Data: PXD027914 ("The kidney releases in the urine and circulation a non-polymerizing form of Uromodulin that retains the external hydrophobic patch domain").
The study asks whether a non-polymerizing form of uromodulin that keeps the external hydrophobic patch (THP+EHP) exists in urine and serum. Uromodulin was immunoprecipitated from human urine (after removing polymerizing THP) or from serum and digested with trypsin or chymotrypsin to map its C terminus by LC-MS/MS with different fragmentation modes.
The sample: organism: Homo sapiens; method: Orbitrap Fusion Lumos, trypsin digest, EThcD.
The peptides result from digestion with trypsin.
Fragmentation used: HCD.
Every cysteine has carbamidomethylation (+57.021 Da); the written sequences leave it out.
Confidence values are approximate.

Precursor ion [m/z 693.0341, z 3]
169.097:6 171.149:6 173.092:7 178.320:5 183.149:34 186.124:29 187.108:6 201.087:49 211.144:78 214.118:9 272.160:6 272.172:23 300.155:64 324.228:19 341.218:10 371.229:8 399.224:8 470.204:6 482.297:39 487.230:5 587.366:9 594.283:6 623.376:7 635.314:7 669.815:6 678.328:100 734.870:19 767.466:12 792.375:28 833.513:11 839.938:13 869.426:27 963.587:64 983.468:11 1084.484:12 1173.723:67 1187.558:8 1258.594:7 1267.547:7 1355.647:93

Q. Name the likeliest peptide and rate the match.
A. AEVVPLIPAGFNPHAYEPR
Estimated probability: 0.99

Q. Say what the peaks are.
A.
int PA 169.097
a2 173.092
int PL-CO 183.149
b2 201.087
int PL 211.144
a3 272.160
y2 272.172
b3 300.155
int PLI 324.228
a4 371.229
b4 399.224
int PAGFN 487.230
y10^2+ 594.283
y5 635.314
y12-NH3^2+ 669.815
y12^2+ 678.328
y13^2+ 734.870
y15^2+ 839.938
y7 869.426
y8 983.468
y10 1187.558
y11 1258.594
y12 1355.647

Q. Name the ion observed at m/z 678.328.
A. m/z 678.328 is identified as y12^2+, representing the last 12 residues (PAGFNPHAYEPR), charge 2+.

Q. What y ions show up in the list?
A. y2, y5, y7, y8, y10, y11, y12, y13 and y15.

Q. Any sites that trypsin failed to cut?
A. No.